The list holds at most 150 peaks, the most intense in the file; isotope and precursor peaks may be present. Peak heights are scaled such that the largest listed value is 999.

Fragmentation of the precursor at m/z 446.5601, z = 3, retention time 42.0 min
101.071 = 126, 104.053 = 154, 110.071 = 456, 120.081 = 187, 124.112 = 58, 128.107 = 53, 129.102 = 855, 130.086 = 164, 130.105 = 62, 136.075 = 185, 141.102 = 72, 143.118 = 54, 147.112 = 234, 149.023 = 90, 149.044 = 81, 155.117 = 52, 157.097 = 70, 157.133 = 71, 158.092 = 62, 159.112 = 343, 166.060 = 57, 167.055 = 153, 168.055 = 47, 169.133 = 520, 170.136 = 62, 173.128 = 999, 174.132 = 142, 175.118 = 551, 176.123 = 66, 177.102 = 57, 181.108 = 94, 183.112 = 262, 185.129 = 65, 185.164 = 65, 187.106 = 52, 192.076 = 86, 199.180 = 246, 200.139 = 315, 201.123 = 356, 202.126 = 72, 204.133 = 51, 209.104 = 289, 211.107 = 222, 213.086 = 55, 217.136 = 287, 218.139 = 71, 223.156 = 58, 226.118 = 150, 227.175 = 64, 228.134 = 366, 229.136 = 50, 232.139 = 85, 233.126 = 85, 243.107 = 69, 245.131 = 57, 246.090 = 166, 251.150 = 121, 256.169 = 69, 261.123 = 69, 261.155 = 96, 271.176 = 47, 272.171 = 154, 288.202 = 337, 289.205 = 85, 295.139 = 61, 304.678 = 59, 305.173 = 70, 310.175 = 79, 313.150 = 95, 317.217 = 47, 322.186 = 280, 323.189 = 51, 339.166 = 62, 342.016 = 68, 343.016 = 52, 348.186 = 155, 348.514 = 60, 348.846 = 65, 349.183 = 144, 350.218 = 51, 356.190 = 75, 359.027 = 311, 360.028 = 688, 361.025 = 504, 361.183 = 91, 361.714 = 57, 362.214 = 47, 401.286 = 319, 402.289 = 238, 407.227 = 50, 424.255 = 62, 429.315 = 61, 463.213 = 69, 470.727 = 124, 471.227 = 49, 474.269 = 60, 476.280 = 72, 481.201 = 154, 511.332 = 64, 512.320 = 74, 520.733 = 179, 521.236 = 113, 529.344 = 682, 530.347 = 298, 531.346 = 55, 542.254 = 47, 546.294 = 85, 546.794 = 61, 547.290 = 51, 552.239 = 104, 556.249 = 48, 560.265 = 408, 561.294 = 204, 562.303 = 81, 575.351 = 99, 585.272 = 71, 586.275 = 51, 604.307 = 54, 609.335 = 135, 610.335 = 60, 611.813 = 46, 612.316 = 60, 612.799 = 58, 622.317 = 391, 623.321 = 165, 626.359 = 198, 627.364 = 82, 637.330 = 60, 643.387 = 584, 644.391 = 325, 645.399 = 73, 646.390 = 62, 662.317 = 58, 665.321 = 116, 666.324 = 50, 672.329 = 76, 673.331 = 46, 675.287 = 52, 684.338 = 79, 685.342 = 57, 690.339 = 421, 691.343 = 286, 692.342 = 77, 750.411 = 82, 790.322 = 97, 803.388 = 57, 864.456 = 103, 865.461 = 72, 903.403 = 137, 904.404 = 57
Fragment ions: y1 +K at 147.112 | y2 +N at 261.155 | y3 +S at 348.186 | y4 +D at 463.213 | y5 +P at 560.265 | y6 +D at 675.287 | y7 +D at 790.322 | y8 +L at 903.403 | y9^2 +H at 520.733 | y10^2 +A at 556.249 | y11^2 +L at 612.799 | b2 +IL at 227.175 | y1-H2O at 129.102 | y1-NH3 at 130.086 | y5-H2O at 542.254 | a2 at 199.180 | immonium H at 110.071 | y1-H2O M+1 at 130.105 | y9^2 M+1 at 521.236 | y8 M+1 at 904.404
Proposed peptide: ILAHLDDPDSNK
Confidence: strong, 90%
Modifications: none | Monoisotopic mass: 1336.6623 Da | Mass error: -2.9 ppm | Explained intensity: 16% | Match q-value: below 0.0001 | Neutral mass: 1336.658 Da | Order taken from the database: none

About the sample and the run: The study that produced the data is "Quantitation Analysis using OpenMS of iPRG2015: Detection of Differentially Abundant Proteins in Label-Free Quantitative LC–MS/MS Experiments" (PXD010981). Source organism: Saccharomyces cerevisiae. Benchmark study testing how statistical analysis affects the detection of differentially abundant proteins in label-free LC-MS/MS. Four samples with a constant yeast tryptic digest background were spiked with six proteins at different known amounts, and each sample was analysed in three acquisitions. This project holds the OpenMS analysis exported to mzTab. Protease for the digest: trypsin. Instrument used: Q Exactive. Fragmentation used: HCD.